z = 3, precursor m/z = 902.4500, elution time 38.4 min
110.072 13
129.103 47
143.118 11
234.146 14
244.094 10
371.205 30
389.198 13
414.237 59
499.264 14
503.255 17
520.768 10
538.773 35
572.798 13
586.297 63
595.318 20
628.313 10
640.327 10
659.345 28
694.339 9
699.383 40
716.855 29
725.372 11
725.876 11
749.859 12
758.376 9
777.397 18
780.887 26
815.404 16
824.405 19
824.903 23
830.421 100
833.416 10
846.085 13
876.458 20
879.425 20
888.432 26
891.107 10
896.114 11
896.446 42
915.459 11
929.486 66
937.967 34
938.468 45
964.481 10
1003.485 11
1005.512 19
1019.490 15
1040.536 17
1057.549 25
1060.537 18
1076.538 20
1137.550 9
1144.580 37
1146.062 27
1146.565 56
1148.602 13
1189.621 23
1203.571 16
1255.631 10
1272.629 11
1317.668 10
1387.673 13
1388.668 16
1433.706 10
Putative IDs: {"GLKDPEHVEALQDQSQVMLSQHSK at M+1": "90%"}
Formula: C114H186N34O40S
Calculated monoisotopic mass: 2703.3286 Da
Intensity explained: 91%
Cleavages seen: 19 of 23
Protein match: Photoreceptor-specific nuclear receptor (NR2E3, Q9Y5X4)
Residues: 335-358
Organism: Homo sapiens
Neutral mass: 2704.328 Da (M+1 peak)
Order taken from the database: G1-K3, P5-E6, S23-K24
Labelled peaks: 234.15: y2, 371.21: y3, 499.26: y4, 586.30: y5, 699.38: y6, 830.42: y7, 929.49: y8, 1057.55: y9, 1144.58: y10, 572.80: y10^2, 1272.63: y11, 1387.67: y12, 694.34: y12^2, 758.38: y13^2, 964.48: y17^2, 1146.06: y20^2, 1203.57: y21^2, 414.24: b4, 640.33: b6, 777.40: b7, 389.20: b7^2, 876.46: b8, 1005.51: b9, 503.26: b9^2, 1076.54: b10, 538.77: b10^2, 1189.62: b11, 595.32: b11^2, 1317.67: b12, 659.35: b12^2, 716.86: b13^2, 780.89: b14^2, 824.41: b15^2, 888.43: b16^2, 937.97: b17^2, 1003.49: b18^2, 129.10: y1-H2O, 1040.54: y9-NH3, 520.77: y9-NH3^2, 628.31: y11-NH3^2, 749.86: y13-NH3^2, 1137.55: y20-NH3^2, 815.40: b15-H2O^2, 879.43: b16-H2O^2, 143.12: a2, 896.11: prec-H2O^3, 896.45: prec-NH3^3, 244.09: int QD, 110.07: H immonium, 824.90: b15^2 iso1, 938.47: b17^2 iso1, 1146.57: y20^2 iso1, 1388.67: y12 iso1

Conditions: Species sampled: Homo sapiens. Proteins were digested with trypsin. Fragmentation was carried out by HCD.